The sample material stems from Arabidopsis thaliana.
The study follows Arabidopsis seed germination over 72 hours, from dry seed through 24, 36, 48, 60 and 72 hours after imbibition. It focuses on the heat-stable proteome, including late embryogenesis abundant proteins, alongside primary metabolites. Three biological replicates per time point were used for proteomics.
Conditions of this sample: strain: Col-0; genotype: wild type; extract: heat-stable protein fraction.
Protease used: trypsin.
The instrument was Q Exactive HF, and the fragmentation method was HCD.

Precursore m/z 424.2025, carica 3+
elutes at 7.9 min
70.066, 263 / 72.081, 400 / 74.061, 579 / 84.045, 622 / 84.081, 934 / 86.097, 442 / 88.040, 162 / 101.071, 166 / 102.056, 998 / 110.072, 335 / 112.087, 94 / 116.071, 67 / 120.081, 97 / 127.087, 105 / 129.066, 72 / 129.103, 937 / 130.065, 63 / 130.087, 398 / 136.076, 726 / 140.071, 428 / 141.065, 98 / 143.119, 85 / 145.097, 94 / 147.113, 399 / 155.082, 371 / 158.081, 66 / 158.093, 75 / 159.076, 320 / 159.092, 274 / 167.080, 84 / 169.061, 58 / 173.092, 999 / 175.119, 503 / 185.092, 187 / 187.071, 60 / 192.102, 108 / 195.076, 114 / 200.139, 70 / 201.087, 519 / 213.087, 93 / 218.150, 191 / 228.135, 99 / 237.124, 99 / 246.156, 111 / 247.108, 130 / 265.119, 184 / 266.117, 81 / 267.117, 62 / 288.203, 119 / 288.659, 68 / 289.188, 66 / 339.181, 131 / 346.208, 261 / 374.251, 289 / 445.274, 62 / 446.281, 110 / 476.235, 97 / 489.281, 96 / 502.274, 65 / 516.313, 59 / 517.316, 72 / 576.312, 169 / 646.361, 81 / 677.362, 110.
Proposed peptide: ETAEYTSDKAR
Probability: 99%
Also possible: -
Error: +1.5 ppm
Matched intensity: 38%
Cleavages seen: 6 of 10
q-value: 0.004
Neutral mass: 1269.586 Da
Stretches of unproven order: E1-Y5
Labelled peaks: 74.061 Imm-T, 84.045 Imm-E-18, 84.081 Imm-K-17, 88.040 Imm-D, 102.056 a_1, 112.087 Imm-R-17, 136.076 Imm-Y, 158.093 y_1-17, 175.119 y_1, 213.087 b_2-18, 246.156 y_2, 288.659 y_5^2, 339.181 y_6^2, 374.251 y_3, 476.235 y_8-18^2, 489.281 y_4, 576.312 y_5, 677.362 y_6